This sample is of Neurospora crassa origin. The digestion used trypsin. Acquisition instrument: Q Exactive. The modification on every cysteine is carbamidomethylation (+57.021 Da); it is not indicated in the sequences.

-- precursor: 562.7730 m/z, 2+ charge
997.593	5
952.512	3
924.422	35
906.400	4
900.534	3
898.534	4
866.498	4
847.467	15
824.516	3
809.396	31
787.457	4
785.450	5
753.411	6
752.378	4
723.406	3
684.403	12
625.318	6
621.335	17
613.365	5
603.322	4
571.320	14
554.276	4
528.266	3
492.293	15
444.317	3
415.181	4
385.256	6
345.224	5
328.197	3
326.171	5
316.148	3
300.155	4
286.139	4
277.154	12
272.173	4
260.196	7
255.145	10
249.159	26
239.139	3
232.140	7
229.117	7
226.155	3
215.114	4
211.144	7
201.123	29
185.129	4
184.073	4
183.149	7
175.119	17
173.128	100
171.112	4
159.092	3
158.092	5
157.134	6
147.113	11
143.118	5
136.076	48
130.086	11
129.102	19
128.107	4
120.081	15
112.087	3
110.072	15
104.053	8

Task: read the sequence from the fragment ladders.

A precursor at m/z 562.7730 with charge 2+ means a neutral mass of 1123.531 Da.

The y series goes from the C-terminus, and its starting value is water plus a proton (19.018):
y1 175.119: +156.101 = R
y2 232.140: +57.021 = G
y3 345.224: +113.084 = L/I
y4 492.293: +147.069 = F
y5 621.335: +129.042 = E
y6 752.378: +131.043 = M
y7 809.396: +57.018 = G
y8 924.422: +115.026 = D
What remains between the final y ion and the whole peptide (MH+)? 200.12 = maybe L/I + S, or T + V; order not shown

Take a proton (1.007) as the start and read the b series from the N-terminus:
b2 201.123: +200.116 = maybe L/I + S, or T + V; order not shown
b3 316.148: +115.025 = D

The steps fix [200.116]DGMEFLGR, where a mass stands for residues that they leave open. Any L could be I.

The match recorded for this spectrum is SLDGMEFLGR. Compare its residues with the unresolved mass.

Gap 200.116 -> SL (200.116)
The peptide's calculated mass is 1123.533 Da.

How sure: 99%
Ions assigned: 104.053 immonium M, 112.087 immonium R-NH3, 120.081 immonium F, 143.118 int(LG-CO), 158.092 y1-NH3, 171.112 int(LG), 173.128 a2, 175.119 y1, 201.123 b2, 215.114 y2-NH3, 229.117 int(LD), 232.140 y2, 286.139 int(LDG), 316.148 b3, 328.197 y3-NH3, 345.224 y3, 492.293 y4, 603.322 y5-H2O, 621.335 y5, 752.378 y6, 809.396 y7, 924.422 y8